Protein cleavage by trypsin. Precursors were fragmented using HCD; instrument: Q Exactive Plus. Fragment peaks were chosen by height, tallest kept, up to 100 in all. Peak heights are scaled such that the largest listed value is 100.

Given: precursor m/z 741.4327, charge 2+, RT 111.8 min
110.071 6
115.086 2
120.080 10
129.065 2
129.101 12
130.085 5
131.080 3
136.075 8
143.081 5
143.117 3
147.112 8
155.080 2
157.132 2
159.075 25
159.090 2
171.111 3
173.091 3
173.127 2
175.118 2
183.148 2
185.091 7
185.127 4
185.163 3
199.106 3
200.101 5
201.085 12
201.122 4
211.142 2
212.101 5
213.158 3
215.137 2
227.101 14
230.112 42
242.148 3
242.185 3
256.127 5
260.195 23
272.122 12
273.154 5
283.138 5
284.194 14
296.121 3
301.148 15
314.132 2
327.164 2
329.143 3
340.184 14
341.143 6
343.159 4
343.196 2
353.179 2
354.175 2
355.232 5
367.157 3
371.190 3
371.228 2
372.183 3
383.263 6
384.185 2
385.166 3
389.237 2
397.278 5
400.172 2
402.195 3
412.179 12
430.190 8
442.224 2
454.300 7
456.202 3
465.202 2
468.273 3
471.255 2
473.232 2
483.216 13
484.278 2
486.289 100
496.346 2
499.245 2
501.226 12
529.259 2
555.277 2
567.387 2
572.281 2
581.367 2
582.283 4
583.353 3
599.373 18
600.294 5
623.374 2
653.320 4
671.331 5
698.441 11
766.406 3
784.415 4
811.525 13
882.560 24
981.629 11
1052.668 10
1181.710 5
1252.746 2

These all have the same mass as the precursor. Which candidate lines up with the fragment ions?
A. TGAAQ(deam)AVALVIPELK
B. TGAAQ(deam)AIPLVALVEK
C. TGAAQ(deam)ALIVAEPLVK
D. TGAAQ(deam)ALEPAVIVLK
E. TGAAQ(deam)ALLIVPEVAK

The answer is TGAAQ(deam)AVALVIPELK, option A. Count the b and y ions that match: 20 for A, 10 for B, 10 for C, 11 for D and 10 for E.

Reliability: very strong
Fragment ions: 115.086: int. AA-CO | 129.065: int. GA | 129.101: y1-H2O+ | 130.085: y1-NH3+ | 131.080: a2+ | 143.081: int. AA | 143.117: int. AV-CO | 147.112: y1+ | 157.132: int. AL-CO | 159.075: b2+ | 171.111: int. AV | 173.091: int. AQ(deam)-CO | 183.148: int. IP-CO | 185.127: int. AL | 185.163: int. LV-CO | 199.106: int. PE-CO | 200.101: int. GAA | 201.085: int. AQ(deam) | 211.142: int. IP | 212.101: b3-H2O+ | 213.158: int. LV | 227.101: int. PE | 230.112: b3+ | 242.148: int. AVA | 242.185: y2-H2O+ | 260.195: y2+ | 272.122: int. AAQ(deam) | 273.154: a4+ | 283.138: b4-H2O+ | 284.194: int. VAL | 301.148: b4+ | 329.143: int. GAAQ(deam) | 340.184: int. IPE | 343.159: int. AAQ(deam)A | 355.232: int. AVAL | 371.190: int. AQ(deam)AV | 371.228: y3-H2O+ | 383.263: int. VALV | 389.237: y3+ | 397.278: int. ALVI | 402.195: a5+ | 412.179: b5-H2O+ | 430.190: b5+ | 473.232: a6+ | 483.216: b6-H2O+ | 486.289: y4+ | 501.226: b6+ | 581.367: y5-H2O+ | 582.283: b7-H2O+ | 599.373: y5+ | 600.294: b7+ | 653.320: b8-H2O+ | 671.331: b8+ | 698.441: y6+ | 766.406: b9-H2O+ | 784.415: b9+ | 811.525: y7+ | 882.560: y8+ | 981.629: y9+ | 1052.668: y10+ | 1181.710: y11+ | 1252.746: y12+